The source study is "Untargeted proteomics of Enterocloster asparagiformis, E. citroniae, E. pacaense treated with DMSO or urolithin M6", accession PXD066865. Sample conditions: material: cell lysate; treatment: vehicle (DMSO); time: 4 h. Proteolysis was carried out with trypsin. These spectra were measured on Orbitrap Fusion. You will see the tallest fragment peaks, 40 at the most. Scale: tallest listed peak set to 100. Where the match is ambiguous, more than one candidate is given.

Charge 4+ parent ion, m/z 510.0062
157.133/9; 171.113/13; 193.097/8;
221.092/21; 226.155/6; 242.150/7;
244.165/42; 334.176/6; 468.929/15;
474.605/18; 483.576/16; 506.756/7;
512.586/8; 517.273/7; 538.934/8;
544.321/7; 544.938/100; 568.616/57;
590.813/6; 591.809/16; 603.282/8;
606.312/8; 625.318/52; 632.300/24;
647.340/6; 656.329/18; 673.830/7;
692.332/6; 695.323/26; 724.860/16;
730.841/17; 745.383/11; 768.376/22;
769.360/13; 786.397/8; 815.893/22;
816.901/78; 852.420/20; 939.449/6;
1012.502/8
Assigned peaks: 244.165 is y2, 1012.502 is y8, 506.756 is y8++, 591.809 is y10++, 656.329 is y11++, 724.860 is y12++, 483.576 is y12+++, 816.901 is y14++, 544.938 is y14+++, 852.420 is y15++, 568.616 is y15+++, 606.312 is y16+++, 625.318 is y17+++, 221.092 is b2, 334.176 is b3, 768.376 is b14++, 512.586 is b14+++, 226.155 is y2-H2O, 193.097 is a2, 171.113 is internal GL, 242.150 is internal GLA
Proposed sequence: YGLAPSHEGLPQREEEPK (confidence 99%)
Formula: C89H137N25O30; Calculated mass: 2035.9963 Da; Mass error: -0.3 ppm; Matched intensity: 70%; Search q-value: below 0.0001; Organism: [Clostridium] asparagiforme; Measured neutral mass: 2035.996 Da
Probable second peptide in the scan: ALKSEEQLDDNLR (3+, m/z 510.93): 517.273 is y4, 632.300 is y5, 745.383 is y6, 786.397 is b7